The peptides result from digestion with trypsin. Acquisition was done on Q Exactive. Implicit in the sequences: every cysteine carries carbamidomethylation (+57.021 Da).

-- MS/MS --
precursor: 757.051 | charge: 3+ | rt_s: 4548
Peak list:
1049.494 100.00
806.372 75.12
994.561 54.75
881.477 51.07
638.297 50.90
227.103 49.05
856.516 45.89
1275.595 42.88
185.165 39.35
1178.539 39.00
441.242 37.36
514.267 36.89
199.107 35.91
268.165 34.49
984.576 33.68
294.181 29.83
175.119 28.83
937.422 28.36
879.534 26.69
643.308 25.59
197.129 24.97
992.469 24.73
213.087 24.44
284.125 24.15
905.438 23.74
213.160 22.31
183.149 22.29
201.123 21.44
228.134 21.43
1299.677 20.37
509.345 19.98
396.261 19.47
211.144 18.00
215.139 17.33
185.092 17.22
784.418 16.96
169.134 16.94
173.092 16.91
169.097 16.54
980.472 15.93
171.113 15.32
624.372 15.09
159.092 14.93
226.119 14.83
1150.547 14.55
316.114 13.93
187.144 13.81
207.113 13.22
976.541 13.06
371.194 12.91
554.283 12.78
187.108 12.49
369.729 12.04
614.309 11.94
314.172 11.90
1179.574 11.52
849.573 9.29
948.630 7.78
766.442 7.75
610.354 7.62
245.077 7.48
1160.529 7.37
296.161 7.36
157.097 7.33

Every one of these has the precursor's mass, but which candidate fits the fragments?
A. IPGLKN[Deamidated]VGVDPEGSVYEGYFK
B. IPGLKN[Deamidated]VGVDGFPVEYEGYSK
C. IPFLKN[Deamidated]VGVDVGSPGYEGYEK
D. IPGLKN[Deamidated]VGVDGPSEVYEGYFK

Candidate A. b and y ions with a match: 16 for A, 9 for B, 1 for C and 13 for D.

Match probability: 0.95
Annotated peaks: 1049.494: y9; 806.372: y6; 994.561: b10; 638.297: y11^2; 227.103: PE internal; 1275.595: y11; 1178.539: y10; 514.267: y4; 199.107: PE-28 internal; 268.165: b3; 294.181: y2; 879.534: b9; 643.308: y5; 992.469: y8; 213.087: DP internal; 284.125: PEG internal; 905.438: y7; 183.149: a2; 509.345: b5; 396.261: PGLK internal; 211.144: b2; 185.092: DP-28 internal; 169.097: SV-18 internal; 171.113: GL internal; 624.372: b6; 976.541: b10-18; 371.194: N[Deamidated]VGV internal; 187.108: SV internal; 610.354: PGLKN[Deamidated]V internal; 1160.529: y10-18; 157.097: VG internal